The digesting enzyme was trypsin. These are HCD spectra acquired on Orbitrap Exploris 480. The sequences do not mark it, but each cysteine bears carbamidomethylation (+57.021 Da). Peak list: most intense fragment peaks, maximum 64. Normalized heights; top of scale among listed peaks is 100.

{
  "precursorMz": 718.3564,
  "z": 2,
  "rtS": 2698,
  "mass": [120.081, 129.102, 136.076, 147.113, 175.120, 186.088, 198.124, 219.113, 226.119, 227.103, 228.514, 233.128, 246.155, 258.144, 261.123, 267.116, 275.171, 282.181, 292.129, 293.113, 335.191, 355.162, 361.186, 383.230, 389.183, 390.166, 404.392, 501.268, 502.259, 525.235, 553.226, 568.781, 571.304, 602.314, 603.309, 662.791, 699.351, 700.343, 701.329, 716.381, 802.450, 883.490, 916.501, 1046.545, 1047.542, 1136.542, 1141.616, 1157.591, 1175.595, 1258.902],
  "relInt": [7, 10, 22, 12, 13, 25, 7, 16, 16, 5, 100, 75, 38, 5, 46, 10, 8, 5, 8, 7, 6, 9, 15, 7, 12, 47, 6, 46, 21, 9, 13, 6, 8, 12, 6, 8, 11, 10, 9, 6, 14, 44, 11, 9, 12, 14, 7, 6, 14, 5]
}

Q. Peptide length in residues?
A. A total of 12 residues.

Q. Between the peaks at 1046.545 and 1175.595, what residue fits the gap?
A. The spacing comes out at 129.050. That corresponds to glutamine (Q) with deamidation, residue mass 129.043.

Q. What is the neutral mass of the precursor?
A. It is 1434.698 Da, since (m/z − 1.00728) × 2 gives that value.

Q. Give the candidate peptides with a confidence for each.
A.
* PYQ[Deamidated]YPALTPEQK | 99%

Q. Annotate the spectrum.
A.
m/z 129.102: y1-H2O
m/z 136.076: imm Y
m/z 147.113: y1
m/z 227.103: int(PE)
m/z 233.128: a2
m/z 258.144: y2-NH3
m/z 261.123: b2
m/z 275.171: y2
m/z 282.181: int(PAL)
m/z 293.113: int(YQ[Deamidated])
m/z 355.162: int(PEQ)
m/z 383.230: int(PALT)
m/z 390.166: b3
m/z 501.268: y4
m/z 525.235: a4
m/z 553.226: b4
m/z 602.314: y5
m/z 883.490: y8
m/z 1046.545: y9
m/z 1157.591: y10-H2O
m/z 1175.595: y10

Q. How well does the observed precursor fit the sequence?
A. Theoretical m/z = 718.3588, thus error = -3.4 ppm.